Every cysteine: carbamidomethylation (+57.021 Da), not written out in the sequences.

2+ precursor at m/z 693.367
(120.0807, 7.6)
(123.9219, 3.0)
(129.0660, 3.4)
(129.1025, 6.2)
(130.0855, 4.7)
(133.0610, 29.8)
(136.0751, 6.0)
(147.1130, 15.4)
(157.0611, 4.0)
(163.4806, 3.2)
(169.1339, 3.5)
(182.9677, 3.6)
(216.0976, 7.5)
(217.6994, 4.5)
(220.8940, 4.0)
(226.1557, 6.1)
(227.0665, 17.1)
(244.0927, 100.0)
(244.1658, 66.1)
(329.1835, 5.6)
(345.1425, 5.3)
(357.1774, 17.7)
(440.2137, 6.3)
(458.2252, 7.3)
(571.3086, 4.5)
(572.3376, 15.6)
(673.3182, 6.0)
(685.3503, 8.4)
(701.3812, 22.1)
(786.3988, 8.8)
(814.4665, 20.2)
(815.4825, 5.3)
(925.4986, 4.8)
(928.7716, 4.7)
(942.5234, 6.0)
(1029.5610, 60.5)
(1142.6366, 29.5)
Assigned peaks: y1-H2O 129.1025; y1-NH3 130.0855; y1 147.1130; a2 216.0976; y2-H2O 226.1557; b2-NH3 227.0665; b2 244.0927; y2 244.1658; a3 329.1835; int ESQ 345.1425; b3 357.1774; int SQLE 458.2252; y5 572.3376; b6 685.3503; y6 701.3812; y7 814.4665; y8-NH3 925.4986; y8 942.5234; y9 1029.5610; y10 1142.6366
Plausible peptides: {"DQLSQLESQIPK": "99%"}
Calculated monoisotopic mass: 1384.7198 Da
Share of listed intensity explained: 80%
Source protein: Laminin subunit beta-2 (LOC113508286, A0A7E5X3R8)
Residues: 1384-1395
Observed mass: 1384.719 Da
Stretches of unproven order: D1-Q2, S8-I10

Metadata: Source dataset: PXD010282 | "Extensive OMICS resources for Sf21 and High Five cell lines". The study's record names Spodoptera frugiperda and Trichoplusia ni. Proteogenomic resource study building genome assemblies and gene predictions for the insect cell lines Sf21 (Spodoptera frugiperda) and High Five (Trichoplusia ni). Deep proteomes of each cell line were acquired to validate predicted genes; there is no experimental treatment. Sample details: strain: High Five; material: cells; extract: tryptic peptides, high pH reversed-phase prefractionated; method: MaxQuant Andromeda peak list, HCD FTMS. Protease: trypsin. These are deconvoluted peaks, so an ion of higher charge, the precursor included, can appear at its 1+ m/z.